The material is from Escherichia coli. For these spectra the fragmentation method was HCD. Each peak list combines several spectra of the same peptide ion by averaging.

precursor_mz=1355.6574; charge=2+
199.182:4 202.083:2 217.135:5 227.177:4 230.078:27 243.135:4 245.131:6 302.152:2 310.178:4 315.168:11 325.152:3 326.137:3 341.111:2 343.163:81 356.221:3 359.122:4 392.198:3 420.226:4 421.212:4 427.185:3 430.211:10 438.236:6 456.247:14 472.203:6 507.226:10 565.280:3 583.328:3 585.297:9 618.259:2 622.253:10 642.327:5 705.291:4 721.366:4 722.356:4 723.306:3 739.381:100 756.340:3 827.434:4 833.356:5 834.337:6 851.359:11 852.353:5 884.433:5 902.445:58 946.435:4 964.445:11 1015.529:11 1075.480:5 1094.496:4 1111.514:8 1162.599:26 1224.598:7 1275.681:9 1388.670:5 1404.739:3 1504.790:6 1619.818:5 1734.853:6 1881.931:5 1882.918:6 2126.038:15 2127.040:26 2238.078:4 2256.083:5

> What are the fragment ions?
m/z 310.178: y2
m/z 438.236: y3
m/z 642.327: y5
m/z 739.381: y6
m/z 902.445: y7
m/z 1015.529: y8
m/z 1162.599: y9
m/z 1275.681: y10
m/z 1504.790: y12
m/z 1619.818: y13
m/z 1734.853: y14
m/z 1881.931: y15
m/z 230.078: b2
m/z 343.163: b3
m/z 456.247: b4
m/z 2126.038: b18
m/z 420.226: y3-H2O
m/z 421.212: y3-NH3
m/z 722.356: y6-NH3
m/z 325.152: b3-H2O
m/z 326.137: b3-NH3
m/z 2256.083: b19-NH3
m/z 202.083: a2
m/z 315.168: a3
m/z 199.182: internal LI-CO
m/z 217.135: internal PF-CO
m/z 227.177: internal LI
m/z 243.135: internal IE
m/z 245.131: internal PF
m/z 302.152: internal PGF
m/z 356.221: internal LIE
m/z 392.198: internal PFF
m/z 430.211: internal PGFQ
m/z 507.226: internal PFFD
m/z 622.253: internal PFFDD
m/z 723.306: internal PFFDDT
m/z 1882.918: y15 M+1
m/z 2127.040: b18 M+1

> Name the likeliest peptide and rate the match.
  NDLIEPFFDDTQIFIYPGFQYK 99%